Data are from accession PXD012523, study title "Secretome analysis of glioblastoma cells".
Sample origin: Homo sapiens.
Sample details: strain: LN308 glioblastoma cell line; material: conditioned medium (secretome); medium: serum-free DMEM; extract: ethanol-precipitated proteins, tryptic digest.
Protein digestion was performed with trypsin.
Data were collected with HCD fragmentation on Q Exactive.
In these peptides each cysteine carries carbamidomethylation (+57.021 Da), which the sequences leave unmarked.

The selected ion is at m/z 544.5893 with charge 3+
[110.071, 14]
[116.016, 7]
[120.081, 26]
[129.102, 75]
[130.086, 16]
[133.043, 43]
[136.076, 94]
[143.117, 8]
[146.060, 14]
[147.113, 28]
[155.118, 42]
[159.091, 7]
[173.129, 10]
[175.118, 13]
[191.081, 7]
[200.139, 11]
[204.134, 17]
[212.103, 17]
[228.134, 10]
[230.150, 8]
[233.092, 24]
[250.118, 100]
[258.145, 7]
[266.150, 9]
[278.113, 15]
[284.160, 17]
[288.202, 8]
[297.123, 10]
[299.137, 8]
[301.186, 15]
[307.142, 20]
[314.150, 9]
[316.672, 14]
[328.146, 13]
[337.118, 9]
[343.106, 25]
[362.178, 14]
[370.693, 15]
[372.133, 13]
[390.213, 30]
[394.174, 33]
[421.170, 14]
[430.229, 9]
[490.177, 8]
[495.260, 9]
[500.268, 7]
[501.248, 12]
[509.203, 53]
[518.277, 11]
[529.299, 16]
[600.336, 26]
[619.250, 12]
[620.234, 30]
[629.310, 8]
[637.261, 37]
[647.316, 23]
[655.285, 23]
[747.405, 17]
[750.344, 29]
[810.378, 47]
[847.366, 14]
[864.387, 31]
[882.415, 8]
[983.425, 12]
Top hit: (+26)-EKPNCLNLQDSCK (prob. 0.80); another sequence or form (prob. 0.20)
Measured neutral mass: 1630.746 Da
Matched peaks:
y1-H2O	129.102
y1-NH3	130.086
imm C(cam)	133.043
y1	147.113
b2-H2O	266.150
b2	284.160
y2	307.142
b5^2+	328.146
int PNC	372.133
y3	394.174
b4	495.260
int CLNL	501.248
y4	509.203
y5-H2O	619.250
y5-NH3	620.234
y5	637.261
b5	655.285
y6	750.344
y7-NH3	847.366
y7	864.387
b7	882.415